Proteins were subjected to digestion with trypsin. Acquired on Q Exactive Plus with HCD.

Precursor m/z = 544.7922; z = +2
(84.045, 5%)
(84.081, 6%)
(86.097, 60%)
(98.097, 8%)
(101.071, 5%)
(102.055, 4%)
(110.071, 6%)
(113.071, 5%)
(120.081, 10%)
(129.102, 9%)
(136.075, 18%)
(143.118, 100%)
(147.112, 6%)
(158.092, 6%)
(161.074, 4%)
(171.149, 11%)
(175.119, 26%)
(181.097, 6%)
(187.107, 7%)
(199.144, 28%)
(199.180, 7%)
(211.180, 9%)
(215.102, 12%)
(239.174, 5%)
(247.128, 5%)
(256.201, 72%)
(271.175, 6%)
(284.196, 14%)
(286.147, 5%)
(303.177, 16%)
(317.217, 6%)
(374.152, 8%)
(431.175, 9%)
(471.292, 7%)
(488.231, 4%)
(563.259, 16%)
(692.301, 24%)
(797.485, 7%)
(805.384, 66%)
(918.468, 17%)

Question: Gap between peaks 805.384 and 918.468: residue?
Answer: The difference is 113.084, which corresponds to leucine or isoleucine (L/I), residue mass 113.084.

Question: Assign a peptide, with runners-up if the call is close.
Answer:
#1 (+57.02)-LLIEMEQR (85%)

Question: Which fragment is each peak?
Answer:
143.118  a1
256.201  a2
805.384  y6
86.097  immonium L/I
175.119  y1
692.301  y5
918.468  y7
563.259  y4
303.177  y2
284.196  b2
158.092  y1-NH3
101.071  immonium Q
286.147  y2-NH3
84.045  immonium E-H2O
102.055  immonium E

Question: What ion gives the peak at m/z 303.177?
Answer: The peak at m/z 303.177 is assigned to y2, which represents the last 2 residues (QR), charge 1+.

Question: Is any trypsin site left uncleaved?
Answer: Missed cleavages: none.

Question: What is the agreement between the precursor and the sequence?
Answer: Theory gives m/z 544.7921; the error is then +0.2 ppm.